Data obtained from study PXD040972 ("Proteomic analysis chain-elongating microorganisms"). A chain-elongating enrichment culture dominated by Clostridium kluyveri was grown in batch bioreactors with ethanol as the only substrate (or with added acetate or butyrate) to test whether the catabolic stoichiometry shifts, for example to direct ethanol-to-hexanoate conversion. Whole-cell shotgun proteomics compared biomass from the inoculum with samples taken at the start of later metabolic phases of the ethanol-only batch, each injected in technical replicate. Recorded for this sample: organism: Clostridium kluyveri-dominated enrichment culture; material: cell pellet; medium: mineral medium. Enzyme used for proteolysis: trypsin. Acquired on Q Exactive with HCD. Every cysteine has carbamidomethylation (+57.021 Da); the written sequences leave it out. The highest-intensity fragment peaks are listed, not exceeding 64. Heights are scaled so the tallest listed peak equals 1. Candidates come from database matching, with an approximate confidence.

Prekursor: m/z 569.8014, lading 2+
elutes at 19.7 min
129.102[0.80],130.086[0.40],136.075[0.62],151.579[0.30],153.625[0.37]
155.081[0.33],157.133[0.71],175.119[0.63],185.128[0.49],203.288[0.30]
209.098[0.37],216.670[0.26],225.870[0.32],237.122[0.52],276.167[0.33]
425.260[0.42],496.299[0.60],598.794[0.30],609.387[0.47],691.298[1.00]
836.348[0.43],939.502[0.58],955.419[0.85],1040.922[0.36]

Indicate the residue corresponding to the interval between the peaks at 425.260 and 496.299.
Gap of 71.039 observed, consistent with residue mass 71.037 for alanine (A).

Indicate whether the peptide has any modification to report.
Nope.

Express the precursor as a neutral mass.
That works out to 1137.588 Da: (m/z − 1.00728) × 2.

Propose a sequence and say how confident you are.
QANDTIAHIR
Probability: 99%

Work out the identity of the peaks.
- y1, 175.119
- y3, 425.260
- y4, 496.299
- y5, 609.387
- y8, 939.502

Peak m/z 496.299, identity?
The peak at m/z 496.299 belongs to y4, i.e. the last 4 residues (AHIR), charge 1+.

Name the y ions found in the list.
y1, y3, y4, y5 and y8.

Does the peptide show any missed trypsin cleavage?
Zero missed sites.

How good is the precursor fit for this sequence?
Computed m/z 569.8018, giving -0.7 ppm error.